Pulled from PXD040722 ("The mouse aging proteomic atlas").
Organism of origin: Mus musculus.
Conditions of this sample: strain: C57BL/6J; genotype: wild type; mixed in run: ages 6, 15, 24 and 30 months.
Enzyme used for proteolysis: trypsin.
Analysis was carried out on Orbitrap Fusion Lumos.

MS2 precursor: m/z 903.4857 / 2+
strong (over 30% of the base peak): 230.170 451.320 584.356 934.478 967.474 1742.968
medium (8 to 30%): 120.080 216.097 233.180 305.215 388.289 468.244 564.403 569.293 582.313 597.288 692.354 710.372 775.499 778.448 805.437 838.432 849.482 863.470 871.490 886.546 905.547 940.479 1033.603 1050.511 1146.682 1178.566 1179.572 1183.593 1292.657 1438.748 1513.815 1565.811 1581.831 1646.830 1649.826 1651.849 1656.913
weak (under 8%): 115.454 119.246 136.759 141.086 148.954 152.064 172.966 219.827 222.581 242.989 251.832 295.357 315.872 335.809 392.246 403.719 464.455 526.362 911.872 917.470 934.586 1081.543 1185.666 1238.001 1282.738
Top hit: (tmtpro)-M(diox)ELQEM(ox)QLK(tmtpro)
Confidence: fairly confident
Molecular formula: C64[13C]14H134N14[15N]4O25S2
Precursor mass error: +0.5 ppm
Intensity explained: 26%
Bond coverage: 7 of 8
Organism: Mus musculus
What each peak is: cleaved tag at 305.215 | y1 at 451.320 | b1 at 468.244 | y2 at 564.403 | a2 at 569.293 | b2 at 597.288 | b3 at 710.372 | y4-CH4SO at 775.499 | b4 at 838.432 | prec-CH4SO++ at 871.490 | b5 at 967.474 | b6-CH4SO at 1050.511 | b7-CH4SO at 1178.566